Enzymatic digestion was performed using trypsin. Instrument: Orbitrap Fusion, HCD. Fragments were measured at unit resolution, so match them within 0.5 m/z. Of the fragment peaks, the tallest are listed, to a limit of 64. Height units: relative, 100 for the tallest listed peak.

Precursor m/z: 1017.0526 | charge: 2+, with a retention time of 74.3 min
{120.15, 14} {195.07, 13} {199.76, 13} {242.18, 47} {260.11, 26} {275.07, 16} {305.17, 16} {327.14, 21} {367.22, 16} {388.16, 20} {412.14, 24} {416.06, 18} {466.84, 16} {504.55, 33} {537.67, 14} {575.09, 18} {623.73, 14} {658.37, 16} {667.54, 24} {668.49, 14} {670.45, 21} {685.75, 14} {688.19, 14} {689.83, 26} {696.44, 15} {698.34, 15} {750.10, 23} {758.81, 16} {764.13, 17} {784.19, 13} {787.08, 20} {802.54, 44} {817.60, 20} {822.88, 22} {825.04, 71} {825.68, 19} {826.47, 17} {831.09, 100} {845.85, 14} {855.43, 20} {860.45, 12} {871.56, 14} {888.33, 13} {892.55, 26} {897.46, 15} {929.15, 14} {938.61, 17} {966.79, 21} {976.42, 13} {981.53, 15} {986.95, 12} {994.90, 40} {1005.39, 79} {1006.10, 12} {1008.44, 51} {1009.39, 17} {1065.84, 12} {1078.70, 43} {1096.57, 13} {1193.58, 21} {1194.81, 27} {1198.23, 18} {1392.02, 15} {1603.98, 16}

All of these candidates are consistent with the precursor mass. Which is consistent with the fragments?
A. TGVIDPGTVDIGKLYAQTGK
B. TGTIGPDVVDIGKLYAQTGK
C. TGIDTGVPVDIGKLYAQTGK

B, that is, TGTIGPDVVDIGKLYAQTGK. Count of matched b and y ions: 7 for A, 12 for B and 6 for C.

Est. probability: 99%
Peaks accounted for: 831.09 is y16^2; 1008.44 is precursor-18^2; 242.18 is b3-18; 802.54 is y15^2; 1078.70 is y10; 504.55 is y5; 260.11 is b3; 412.14 is b5-18; 667.54 is y6; 1193.58 is y11; 966.79 is y19^2; 305.17 is y3; 1603.98 is y15; 1392.02 is y13; 696.44 is y13^2